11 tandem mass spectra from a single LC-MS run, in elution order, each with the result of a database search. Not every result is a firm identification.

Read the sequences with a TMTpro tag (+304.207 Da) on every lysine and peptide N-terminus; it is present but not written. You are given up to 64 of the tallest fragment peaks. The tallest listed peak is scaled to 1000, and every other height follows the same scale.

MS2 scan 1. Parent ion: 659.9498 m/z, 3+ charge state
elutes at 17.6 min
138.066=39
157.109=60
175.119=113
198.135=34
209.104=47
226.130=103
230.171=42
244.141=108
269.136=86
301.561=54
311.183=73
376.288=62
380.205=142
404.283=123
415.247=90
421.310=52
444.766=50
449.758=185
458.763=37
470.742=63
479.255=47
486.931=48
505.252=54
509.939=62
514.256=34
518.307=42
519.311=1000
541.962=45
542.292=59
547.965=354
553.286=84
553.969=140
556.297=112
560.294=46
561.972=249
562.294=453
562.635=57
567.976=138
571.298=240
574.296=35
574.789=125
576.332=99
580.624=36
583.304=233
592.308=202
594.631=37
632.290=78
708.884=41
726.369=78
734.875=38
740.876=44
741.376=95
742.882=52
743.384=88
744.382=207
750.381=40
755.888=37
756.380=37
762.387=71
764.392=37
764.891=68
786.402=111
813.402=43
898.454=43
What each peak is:
175.119  y1+ +R
404.283  b1+ +V
519.311  b2+ +D
576.332  b3+ +G
415.247  b5++ +PR
157.109  y1-H2O+
244.141  y2-H3PO4+
449.758  b6-H3PO4++
376.288  a1+
311.183  internal GPR
Peptide matches:
#1 VDGPRS[+79.9663]PS[+79.9663]YGRS[+79.9663]R [45%]
#2 VDGPRS[+79.9663]PSY[+79.9663]GRS[+79.9663]R [40%]
#3 VDGPRS[+79.9663]PS[+79.9663]Y[+79.9663]GRSR [5%]
#4 VDGPRSPS[+79.9663]Y[+79.9663]GRS[+79.9663]R [5%]
Same sequence; the site is what is uncertain.

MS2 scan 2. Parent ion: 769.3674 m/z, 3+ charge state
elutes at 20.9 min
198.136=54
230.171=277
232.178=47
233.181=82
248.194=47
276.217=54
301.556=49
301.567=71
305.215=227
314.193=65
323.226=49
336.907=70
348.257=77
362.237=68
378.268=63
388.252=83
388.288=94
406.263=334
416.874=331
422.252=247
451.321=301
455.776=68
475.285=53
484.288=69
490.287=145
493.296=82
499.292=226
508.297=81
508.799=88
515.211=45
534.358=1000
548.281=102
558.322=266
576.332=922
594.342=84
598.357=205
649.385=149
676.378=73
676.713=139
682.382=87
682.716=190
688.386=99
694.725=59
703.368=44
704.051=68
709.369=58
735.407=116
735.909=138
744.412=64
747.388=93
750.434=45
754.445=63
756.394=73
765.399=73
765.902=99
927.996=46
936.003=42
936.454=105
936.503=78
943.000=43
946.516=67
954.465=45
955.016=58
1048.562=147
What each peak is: no assignments
Peptide matches: unidentified

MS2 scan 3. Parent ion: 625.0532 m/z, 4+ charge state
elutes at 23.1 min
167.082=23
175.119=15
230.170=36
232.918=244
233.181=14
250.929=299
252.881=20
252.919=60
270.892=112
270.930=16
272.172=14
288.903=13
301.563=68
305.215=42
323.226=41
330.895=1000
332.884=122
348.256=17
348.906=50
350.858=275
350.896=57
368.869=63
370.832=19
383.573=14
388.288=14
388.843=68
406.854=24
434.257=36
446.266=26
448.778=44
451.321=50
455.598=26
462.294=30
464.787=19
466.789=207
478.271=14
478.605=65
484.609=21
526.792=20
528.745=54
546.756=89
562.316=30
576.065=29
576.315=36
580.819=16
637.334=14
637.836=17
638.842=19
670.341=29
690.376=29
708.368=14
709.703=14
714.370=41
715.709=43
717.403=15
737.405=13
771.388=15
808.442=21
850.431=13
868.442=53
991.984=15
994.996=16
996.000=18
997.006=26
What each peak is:
175.119  y1+ +R
272.172  y2+ +P
737.405  y6+
808.442  y7+ +A
434.257  b1+ +E
562.316  b2+ +Q
690.376  b3+ +Q
305.215  cleaved tag
Peptide matches:
#1 EQQPS[+79.9663]PGPAGSHMAISHQPR with an M+1 precursor [40%]
#2 EQQPSPGPAGS[+79.9663]HMAISHQPR with an M+1 precursor [15%]
#3 another sequence or form [45%]
Same sequence; the site is what is uncertain.

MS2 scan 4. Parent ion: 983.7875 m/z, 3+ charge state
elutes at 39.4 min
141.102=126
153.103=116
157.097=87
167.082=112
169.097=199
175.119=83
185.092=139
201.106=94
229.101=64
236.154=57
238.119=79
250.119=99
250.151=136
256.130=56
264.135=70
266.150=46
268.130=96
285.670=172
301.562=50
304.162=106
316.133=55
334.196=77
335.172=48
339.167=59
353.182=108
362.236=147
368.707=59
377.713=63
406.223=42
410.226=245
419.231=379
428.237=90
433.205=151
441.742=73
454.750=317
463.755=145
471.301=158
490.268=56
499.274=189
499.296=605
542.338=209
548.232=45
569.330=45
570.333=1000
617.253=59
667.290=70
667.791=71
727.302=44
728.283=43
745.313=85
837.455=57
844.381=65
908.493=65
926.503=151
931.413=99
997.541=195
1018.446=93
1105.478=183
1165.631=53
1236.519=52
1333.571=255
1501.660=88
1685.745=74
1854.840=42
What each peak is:
175.119  y1+ +R
304.162  y2+ +E
433.205  y3+ +E
548.232  y4+ +D
362.236  b1+ +G
499.296  b2+ +H
250.151  b2++
570.333  b3+ +A
285.670  b3++
334.196  b4++ +P
377.713  b5++ +S
428.237  b6++ +T
926.503  b7+ +A
463.755  b7++
997.541  b8+ +A
499.274  b8++
1165.631  b10+ +PA
617.253  y5-H3PO4+
745.313  y6-H3PO4+
844.381  y7-H3PO4+
931.413  y8-H3PO4+
1018.446  y9-H3PO4+
1105.478  y10-H3PO4+
1236.519  y11-H3PO4+
1333.571  y12-H3PO4+
667.290  y12-H3PO4++
1501.660  y14-H3PO4+
1685.745  y16-H3PO4+
368.707  b5-H2O++
837.455  b6-H2O+
419.231  b6-H2O++
908.493  b7-H2O+
454.750  b7-H2O++
490.268  b8-H2O++
471.301  a2+
542.338  a3+
141.102  internal AP-CO
157.097  internal PS-CO
167.082  internal PS-H2O
169.097  internal AP
185.092  internal PS
201.106  internal PM-CO
229.101  internal PM
238.119  internal APS-H2O
256.130  internal APS
266.150  internal PAP
316.133  internal PMS
353.182  internal PAPS
667.791  y12-H3PO4++ iso1
Peptide matches:
#1 GHAPSTAAPAPSPAPMSSSVQS[+79.9663]DEER with an M+1 precursor [99%]

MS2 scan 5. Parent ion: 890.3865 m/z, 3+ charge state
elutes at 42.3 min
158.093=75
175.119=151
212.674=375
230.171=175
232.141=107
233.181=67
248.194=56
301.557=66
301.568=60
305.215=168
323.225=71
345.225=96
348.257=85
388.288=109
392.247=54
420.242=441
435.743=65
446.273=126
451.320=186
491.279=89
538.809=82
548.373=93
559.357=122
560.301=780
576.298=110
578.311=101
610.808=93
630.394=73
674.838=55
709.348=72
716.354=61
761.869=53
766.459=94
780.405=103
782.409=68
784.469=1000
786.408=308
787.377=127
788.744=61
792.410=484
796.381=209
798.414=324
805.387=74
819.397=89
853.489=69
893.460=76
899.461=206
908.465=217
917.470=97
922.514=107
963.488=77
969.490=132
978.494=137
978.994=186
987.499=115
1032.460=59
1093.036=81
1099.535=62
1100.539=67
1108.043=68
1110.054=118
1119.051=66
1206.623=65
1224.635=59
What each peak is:
175.119  y1+ +R
232.141  y2+ +G
345.225  y3+ +L
446.273  y4+ +T
559.357  y5+ +L
630.394  y6+ +A
784.469  y8+ +PG
420.242  b1+ +D
491.279  b2+ +A
158.093  y1-NH3+
766.459  y8-H2O+
853.489  y9-H3PO4+
560.301  b3-H3PO4+
435.743  b6-H3PO4++
576.298  b9-H3PO4++
392.247  a1+
305.215  cleaved tag
Peptide matches:
#1 DAS[+79.9663]PGRGSHSQSS[+79.9663]S[+79.9663]PGALTLGR [40%]
#2 DAS[+79.9663]PGRGSHS[+79.9663]QSSS[+79.9663]PGALTLGR [30%]
#3 DAS[+79.9663]PGRGSHSQS[+79.9663]SS[+79.9663]PGALTLGR [10%]
#4 DASPGRGS[+79.9663]HSQSS[+79.9663]S[+79.9663]PGALTLGR [5%]
#5 another sequence or form [15%]
Same sequence; the site is what is uncertain.

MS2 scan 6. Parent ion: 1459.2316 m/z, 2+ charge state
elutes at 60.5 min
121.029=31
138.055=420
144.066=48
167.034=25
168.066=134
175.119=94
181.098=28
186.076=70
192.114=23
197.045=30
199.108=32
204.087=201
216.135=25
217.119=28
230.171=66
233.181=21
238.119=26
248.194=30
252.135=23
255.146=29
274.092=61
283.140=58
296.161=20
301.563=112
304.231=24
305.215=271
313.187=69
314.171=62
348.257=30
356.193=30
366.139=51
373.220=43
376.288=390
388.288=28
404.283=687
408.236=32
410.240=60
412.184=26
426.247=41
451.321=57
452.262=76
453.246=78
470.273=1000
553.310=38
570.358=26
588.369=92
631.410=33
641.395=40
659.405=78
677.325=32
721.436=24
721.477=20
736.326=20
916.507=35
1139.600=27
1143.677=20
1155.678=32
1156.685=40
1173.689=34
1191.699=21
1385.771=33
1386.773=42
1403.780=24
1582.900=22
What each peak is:
175.119  y1+ +R
373.220  y3+ +PT
470.273  y4+ +P
404.283  b1+ +V
588.369  b3+ +PS
659.405  b4+ +A
356.193  y3-NH3+
452.262  y4-H2O+
453.246  y4-NH3+
553.310  y5-H3PO4+
1173.689  y8-H3PO4+
1385.771  y10-H3PO4+
570.358  b3-H2O+
641.395  b4-H2O+
1139.600  b9-H3PO4+
376.288  a1+
631.410  a4+
181.098  internal PT-H2O
199.108  internal PT
283.140  internal PGQ
296.161  internal PPT
412.184  internal PGQE
305.215  cleaved tag
1386.773  y10-H3PO4+ iso1
Peptide matches:
#1 VPSAPGQES[+79.9663]PVPDTKST[+79.9663]PPTR with an M+1 precursor [90%]

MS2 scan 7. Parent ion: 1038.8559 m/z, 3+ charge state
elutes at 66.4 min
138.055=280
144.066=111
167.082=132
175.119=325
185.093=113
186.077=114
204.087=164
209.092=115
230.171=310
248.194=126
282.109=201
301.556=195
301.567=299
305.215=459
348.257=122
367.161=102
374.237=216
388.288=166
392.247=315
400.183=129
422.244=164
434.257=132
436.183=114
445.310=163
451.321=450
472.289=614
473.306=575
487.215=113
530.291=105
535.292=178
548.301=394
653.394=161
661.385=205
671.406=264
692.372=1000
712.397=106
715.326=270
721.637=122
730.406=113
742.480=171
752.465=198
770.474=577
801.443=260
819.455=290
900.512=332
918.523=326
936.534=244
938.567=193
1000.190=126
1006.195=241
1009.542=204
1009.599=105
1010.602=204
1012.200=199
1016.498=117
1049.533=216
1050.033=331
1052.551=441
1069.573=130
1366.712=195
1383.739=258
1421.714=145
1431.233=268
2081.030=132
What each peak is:
175.119  y1+ +R
472.289  y4+ +PVT
422.244  y7++ +QSR
1069.573  y9+ +PE
535.292  y9++
1383.739  y12+ +SVQ
692.372  y12++
1049.533  y19++
392.247  b1+ +S
1016.498  b7+
1052.551  y9-NH3+
1366.712  y12-NH3+
2081.030  y19-NH3+
548.301  b3-H3PO4+
661.385  b4-H3PO4+
819.455  b6-H3PO4+
918.523  b7-H3PO4+
400.183  internal PSSQ
487.215  internal PSSQS
305.215  cleaved tag
1050.033  y19++ iso1
Peptide matches:
#1 SSS[+79.9663]ISAVPSSQSLDSVQPEQSRPVTR with an M+1 precursor [50%]
#2 SSSIS[+79.9663]AVPSSQSLDSVQPEQSRPVTR with an M+1 precursor [20%]
#3 SS[+79.9663]SISAVPSSQSLDSVQPEQSRPVTR with an M+1 precursor [10%]
#4 S[+79.9663]SSISAVPSSQSLDSVQPEQSRPVTR with an M+1 precursor [5%]
Same sequence; the site is what is uncertain.

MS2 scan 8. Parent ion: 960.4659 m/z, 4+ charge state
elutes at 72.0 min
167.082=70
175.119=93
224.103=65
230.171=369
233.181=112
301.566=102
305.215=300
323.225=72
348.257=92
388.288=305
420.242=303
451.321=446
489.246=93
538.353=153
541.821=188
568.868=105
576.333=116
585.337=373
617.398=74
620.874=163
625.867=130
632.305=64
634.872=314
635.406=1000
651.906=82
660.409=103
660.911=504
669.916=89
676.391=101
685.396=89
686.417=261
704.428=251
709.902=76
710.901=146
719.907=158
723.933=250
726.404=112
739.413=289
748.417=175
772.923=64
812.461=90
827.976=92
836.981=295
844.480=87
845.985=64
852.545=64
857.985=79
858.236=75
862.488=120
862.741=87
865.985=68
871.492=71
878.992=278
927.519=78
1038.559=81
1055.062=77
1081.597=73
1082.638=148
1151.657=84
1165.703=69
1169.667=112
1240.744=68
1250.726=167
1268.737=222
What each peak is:
451.321  y1+ +K
538.353  y2+ +S
635.406  y3+ +P
709.902  y7++
420.242  b1+ +D
852.545  b2+ +K
1082.638  b4+ +TE
541.821  b4++
1169.667  b5+ +S
585.337  b5++
1268.737  b6+ +V
634.872  b6++
685.396  b7++ +T
617.398  y3-H2O+
704.428  y4-H3PO4+
568.868  y5-H3PO4++
660.911  y7-H3PO4++
772.923  y9-H3PO4++
1151.657  b5-H2O+
576.333  b5-H2O++
1250.726  b6-H2O+
625.867  b6-H2O++
676.391  b7-H2O++
719.907  b8-H3PO4++
748.417  b9-H3PO4++
1240.744  a6+
305.215  cleaved tag
Peptide matches:
#1 DKTESVTS[+79.9663]GPLS[+79.9663]PEGS[+79.9663]PSKS[+79.9663]PSK [75%]
#2 DKTESVT[+79.9663]SGPLS[+79.9663]PEGS[+79.9663]PSKS[+79.9663]PSK [20%]
Same sequence; the site is what is uncertain.

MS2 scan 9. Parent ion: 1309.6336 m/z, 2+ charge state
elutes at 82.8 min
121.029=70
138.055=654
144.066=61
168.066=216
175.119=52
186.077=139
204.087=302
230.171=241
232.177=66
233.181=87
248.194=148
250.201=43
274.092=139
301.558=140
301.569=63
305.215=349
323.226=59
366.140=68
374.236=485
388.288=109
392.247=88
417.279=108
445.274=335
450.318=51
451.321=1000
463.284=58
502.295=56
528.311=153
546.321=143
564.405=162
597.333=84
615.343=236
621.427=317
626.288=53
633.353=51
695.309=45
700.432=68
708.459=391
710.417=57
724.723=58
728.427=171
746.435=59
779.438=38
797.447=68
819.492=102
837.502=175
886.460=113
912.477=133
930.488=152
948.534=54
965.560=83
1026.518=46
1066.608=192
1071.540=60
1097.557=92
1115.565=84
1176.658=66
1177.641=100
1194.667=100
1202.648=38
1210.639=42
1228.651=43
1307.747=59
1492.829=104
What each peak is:
451.321  y1+ +K
564.405  y2+ +I
621.427  y3+ +G
708.459  y4+ +S
837.502  y5+ +E
965.560  y6+ +Q
1066.608  y7+ +T
1194.667  y8+ +Q
1307.747  y9+ +I
1492.829  y12+ +GGA
392.247  b1+ +S
463.284  b2+ +A
819.492  y5-H2O+
948.534  y6-NH3+
1176.658  y8-H2O+
1177.641  y8-NH3+
445.274  b2-H2O+
546.321  b3-H3PO4+
626.288  b3-H2O+
633.353  b4-H3PO4+
746.435  b5-H3PO4+
305.215  cleaved tag
Peptide matches:
#1 SAT[+79.9663]SLS[+79.9663]NGGAIQTQESGIK with an M+1 precursor [40%]
#2 S[+79.9663]ATSLS[+79.9663]NGGAIQTQESGIK with an M+1 precursor [20%]
#3 SAT[+79.9663]S[+79.9663]LSN[+0.9840]GGAIQTQESGIK [15%]
#4 SATS[+79.9663]LS[+79.9663]NGGAIQTQESGIK with an M+1 precursor [10%]

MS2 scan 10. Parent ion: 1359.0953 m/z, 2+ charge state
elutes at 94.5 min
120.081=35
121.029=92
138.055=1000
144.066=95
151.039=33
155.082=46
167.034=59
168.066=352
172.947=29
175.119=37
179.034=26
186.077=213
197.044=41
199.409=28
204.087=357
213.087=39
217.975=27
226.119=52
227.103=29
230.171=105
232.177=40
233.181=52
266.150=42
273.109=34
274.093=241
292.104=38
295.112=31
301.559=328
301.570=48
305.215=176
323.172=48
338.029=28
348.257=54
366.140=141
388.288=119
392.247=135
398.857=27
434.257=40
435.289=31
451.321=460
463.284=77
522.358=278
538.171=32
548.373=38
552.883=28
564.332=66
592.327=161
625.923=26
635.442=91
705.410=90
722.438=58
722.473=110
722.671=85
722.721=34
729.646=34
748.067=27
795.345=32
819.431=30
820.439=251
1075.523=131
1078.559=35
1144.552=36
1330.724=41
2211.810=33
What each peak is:
451.321  y1+ +K
522.358  y2+ +A
635.442  y3+ +L
722.473  y4+ +S
392.247  b1+ +S
463.284  b2+ +A
592.327  b3+ +E
705.410  b4+ +L
820.439  b5+ +D
1075.523  b8-H3PO4+
435.289  a2+
564.332  a3+
305.215  cleaved tag
Peptide matches:
#1 SAELDAS[+79.9663]DSSSS[+79.9663]S[+79.9663]NLSLAK [10%]
#2 SAELDAS[+79.9663]DSSS[+79.9663]SS[+79.9663]NLSLAK [10%]
#3 SAELDAS[+79.9663]DSS[+79.9663]SSS[+79.9663]NLSLAK [10%]
#4 SAELDAS[+79.9663]DS[+79.9663]SSSS[+79.9663]NLSLAK [10%]
#5 another sequence or form [60%]
Same sequence; the site is what is uncertain.

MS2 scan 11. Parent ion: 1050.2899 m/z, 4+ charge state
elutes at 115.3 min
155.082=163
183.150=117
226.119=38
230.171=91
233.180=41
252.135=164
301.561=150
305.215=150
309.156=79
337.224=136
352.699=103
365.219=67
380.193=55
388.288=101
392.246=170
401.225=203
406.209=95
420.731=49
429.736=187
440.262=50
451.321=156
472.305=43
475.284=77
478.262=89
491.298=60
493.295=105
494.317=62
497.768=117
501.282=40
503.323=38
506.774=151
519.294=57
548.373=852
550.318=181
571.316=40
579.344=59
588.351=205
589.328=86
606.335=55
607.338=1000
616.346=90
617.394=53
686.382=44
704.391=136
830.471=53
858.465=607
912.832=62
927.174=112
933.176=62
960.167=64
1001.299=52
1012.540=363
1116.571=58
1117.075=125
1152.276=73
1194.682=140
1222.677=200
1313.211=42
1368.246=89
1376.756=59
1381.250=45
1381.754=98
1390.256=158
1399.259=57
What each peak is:
451.321  y1+ +K
548.373  y2+ +P
392.246  b1+ +S
493.295  b2+ +T
550.318  b3+ +G
607.338  b4+ +G
704.391  b5+ +P
858.465  b7+ +PG
1012.540  b9+ +PG
1222.677  b11+ +PL
1376.756  b13+ +PG
617.394  y3-H3PO4+
494.317  y6-H3PO4++
475.284  b2-H2O+
589.328  b4-H2O+
686.382  b5-H2O+
579.344  a4+
830.471  a7+
1194.682  a11+
155.082  internal GP
226.119  internal PQ
252.135  internal GPP
309.156  internal GGPP
365.219  internal PGPL
380.193  internal PGPQ
406.209  internal PPGPG
519.294  internal PGPGPL
305.215  cleaved tag
Peptide matches:
#1 STGGPPGPGPLPGPQGLSSSSGS[+79.9663]RELLGAELRTS[+79.9663]PK with an M+1 precursor [20%]
#2 STGGPPGPGPLPGPQGLSS[+79.9663]SSGSRELLGAELRTS[+79.9663]PK with an M+1 precursor [15%]
#3 STGGPPGPGPLPGPQGLSSSS[+79.9663]GSRELLGAELRTS[+79.9663]PK with an M+1 precursor [15%]
#4 STGGPPGPGPLPGPQGLS[+79.9663]SSSGSRELLGAELRTS[+79.9663]PK with an M+1 precursor [15%]
#5 another sequence or form [35%]
Same sequence; the site is what is uncertain.

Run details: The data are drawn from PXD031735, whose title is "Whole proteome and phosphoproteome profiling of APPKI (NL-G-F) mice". Sample source (organism): Mus musculus. Brain proteome and phosphoproteome of APP knock-in (NL-G-F) mice were profiled with TMT labelling and compared with wild type controls to understand molecular changes in amyloid pathology. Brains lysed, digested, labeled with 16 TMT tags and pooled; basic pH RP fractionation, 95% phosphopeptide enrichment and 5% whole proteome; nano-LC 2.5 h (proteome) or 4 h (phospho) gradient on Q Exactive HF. Experimental condition: material: brain. Cleaved with trypsin. The instrument in this experiment was Q Exactive HF; ions were fragmented by HCD.